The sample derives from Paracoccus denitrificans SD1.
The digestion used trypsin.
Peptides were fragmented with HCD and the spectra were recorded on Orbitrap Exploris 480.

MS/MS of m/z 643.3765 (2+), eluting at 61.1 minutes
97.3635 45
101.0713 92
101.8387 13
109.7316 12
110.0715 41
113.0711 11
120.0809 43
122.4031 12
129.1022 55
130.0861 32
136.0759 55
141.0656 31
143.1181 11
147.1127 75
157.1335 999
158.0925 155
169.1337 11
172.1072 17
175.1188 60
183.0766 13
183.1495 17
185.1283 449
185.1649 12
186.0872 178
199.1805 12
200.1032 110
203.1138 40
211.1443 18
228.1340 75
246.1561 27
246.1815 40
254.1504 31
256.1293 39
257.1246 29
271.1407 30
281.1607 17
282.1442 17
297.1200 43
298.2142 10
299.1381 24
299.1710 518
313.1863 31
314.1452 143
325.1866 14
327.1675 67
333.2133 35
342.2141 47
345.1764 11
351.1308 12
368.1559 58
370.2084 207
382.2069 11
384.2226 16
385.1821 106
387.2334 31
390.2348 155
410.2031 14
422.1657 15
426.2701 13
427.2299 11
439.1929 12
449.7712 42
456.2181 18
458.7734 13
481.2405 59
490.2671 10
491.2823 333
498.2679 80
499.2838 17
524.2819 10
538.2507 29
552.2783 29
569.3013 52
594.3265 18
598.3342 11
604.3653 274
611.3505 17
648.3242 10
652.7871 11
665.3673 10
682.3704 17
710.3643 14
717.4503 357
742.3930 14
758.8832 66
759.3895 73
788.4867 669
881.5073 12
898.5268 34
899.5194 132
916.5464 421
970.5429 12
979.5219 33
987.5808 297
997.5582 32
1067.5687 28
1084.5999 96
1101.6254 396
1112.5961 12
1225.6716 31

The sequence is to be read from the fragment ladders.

At charge 2+, a precursor m/z of 643.3765 gives a neutral mass of 1284.738 Da.

Here is the y series, read from the C-terminus and starting from water plus a proton (19.018):
y1 147.1127: +128.0949 = K
y2 246.1815: +99.0688 = V
y3 333.2133: +87.0318 = S
y4 390.2348: +57.0215 = G
y5 491.2823: +101.0475 = T
y6 604.3653: +113.0830 = L/I
y7 717.4503: +113.0850 = L/I
y8 788.4867: +71.0364 = A
y9 916.5464: +128.0597 = Q
y10 987.5808: +71.0344 = A
y11 1101.6254: +114.0446 = N
From the last y ion to the whole peptide (MH+): 184.12 = a gap (could be A + L/I, in either order)

For the b series, read from the N-terminus and start from a proton (1.007):
b2 185.1283: +184.1210 = a gap (could be A + L/I, in either order)
b3 299.1710: +114.0427 = N
b4 370.2084: +71.0374 = A
b5 498.2679: +128.0595 = Q
b6 569.3013: +71.0334 = A

What the steps support is <184.1210>NAQALLTGSVK; they leave the rest open. I and L are not distinguished.

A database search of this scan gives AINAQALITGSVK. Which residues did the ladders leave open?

AI weighs 184.121, for the gap of 184.1210.
Calculated mass 1284.740 Da; observed 1284.738 Da.

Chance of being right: 99%
Peak annotations:
imm(Q)	101.0713
y1-H2O	129.1022
y1-NH3	130.0861
y1	147.1127
a2	157.1335
NA-CO internal	158.0925
AQ-CO internal	172.1072
b2	185.1283
NA internal	186.0872
AQ internal	200.1032
IN internal	228.1340
y2	246.1815
AQA internal	271.1407
b3-H2O	281.1607
b3-NH3	282.1442
ALI internal	298.2142
b3	299.1710
QAL internal	313.1863
NAQ internal	314.1452
y3	333.2133
a4	342.2141
TGSV internal	345.1764
b4	370.2084
AQAL internal	384.2226
NAQA internal	385.1821
y4	390.2348
QALI internal	426.2701
INAQ internal	427.2299
y9-H2O²⁺	449.7712
y9²⁺	458.7734
b5-NH3	481.2405
y5	491.2823
b5	498.2679
b6-NH3	552.2783
b6	569.3013
y6	604.3653
b7-NH3	665.3673
y7	717.4503
y8	788.4867
y9-H2O	898.5268
y9-NH3	899.5194
y9	916.5464
y10	987.5808
y11-NH3	1084.5999
y11	1101.6254